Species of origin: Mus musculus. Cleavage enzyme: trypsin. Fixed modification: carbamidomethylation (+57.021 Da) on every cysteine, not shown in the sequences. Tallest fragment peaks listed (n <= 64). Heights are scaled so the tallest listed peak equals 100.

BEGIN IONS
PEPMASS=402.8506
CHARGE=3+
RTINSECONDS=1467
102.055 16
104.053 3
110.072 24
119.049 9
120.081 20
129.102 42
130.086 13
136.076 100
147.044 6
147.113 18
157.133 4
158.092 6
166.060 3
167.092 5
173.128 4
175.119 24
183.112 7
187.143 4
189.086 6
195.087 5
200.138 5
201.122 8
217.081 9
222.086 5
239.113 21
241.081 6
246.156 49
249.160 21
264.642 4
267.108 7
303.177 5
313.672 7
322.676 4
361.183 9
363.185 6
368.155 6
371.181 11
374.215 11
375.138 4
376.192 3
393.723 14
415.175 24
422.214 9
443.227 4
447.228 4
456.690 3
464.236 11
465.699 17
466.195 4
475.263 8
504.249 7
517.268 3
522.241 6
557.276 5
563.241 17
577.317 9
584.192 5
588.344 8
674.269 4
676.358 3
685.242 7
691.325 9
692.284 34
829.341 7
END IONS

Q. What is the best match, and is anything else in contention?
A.
  YITHESDDAR [secure, 99%]

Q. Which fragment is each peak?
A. imm. Y (136.08) | y2 (246.16) | y6 (692.28) | imm. H (110.07) | y7^2 (415.18) | y1 (175.12) | internal TH (239.11) | a2 (249.16) | y8^2 (465.70) | y5 (563.24) | imm. E (102.06) | internal ES (217.08) | y3 (361.18) | y7 (829.34) | internal HE (267.11) | y9^2 (522.24) | internal ES-CO (189.09) | internal THE (368.16) | y1-NH3 (158.09) | y6-H2O (674.27) | y8-H2O^2 (456.69)

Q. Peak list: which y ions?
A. y1, y2, y3, y5, y6, y7, y8 and y9.

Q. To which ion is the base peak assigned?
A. m/z 136.076 is labelled imm. Y, which refers to the immonium ion of tyrosine.

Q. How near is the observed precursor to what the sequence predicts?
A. Error -1.1 ppm vs. calculated m/z 402.8510.